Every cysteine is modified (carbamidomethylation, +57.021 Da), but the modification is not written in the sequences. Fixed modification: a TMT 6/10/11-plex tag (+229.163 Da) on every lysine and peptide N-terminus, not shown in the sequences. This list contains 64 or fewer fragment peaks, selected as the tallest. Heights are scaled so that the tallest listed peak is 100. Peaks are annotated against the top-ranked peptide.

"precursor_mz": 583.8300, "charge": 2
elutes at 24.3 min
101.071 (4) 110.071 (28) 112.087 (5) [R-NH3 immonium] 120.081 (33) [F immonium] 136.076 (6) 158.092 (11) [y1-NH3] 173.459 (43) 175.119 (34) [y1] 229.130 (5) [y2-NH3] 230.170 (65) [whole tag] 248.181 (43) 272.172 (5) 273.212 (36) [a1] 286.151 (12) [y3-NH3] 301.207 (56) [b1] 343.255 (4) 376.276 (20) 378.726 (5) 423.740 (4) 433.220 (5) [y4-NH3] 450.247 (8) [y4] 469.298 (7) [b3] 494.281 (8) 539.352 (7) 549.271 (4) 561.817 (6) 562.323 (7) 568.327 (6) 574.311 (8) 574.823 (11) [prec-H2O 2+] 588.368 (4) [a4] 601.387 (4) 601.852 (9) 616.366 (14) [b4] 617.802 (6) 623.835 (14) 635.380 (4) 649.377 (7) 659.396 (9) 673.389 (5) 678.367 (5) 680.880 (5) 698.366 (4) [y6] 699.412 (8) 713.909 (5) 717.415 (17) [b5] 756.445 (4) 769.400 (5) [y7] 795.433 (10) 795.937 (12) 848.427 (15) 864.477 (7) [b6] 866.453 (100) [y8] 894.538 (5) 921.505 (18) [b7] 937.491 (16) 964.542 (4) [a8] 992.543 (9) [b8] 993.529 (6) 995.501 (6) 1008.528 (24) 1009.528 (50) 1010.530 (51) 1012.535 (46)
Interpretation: APAFTFGAR
Confidence: confident, 99%
Not ruled out: n/a
Molecular formula: C52[13C]4H84N13[15N]O13
Theoretical neutral mass: 1165.6447 Da
Precursor error: +0.7 ppm
Matched intensity: 47%
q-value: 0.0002
Neutral mass: 1165.645 Da
Order taken from the database: none

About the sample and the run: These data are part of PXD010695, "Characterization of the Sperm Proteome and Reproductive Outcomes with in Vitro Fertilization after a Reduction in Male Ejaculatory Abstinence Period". Species: Homo sapiens. Sample details: material: sperm from semen; clinical group: normal. Protease for the digest: trypsin. Fragment spectra were generated by HCD and measured on Orbitrap Fusion.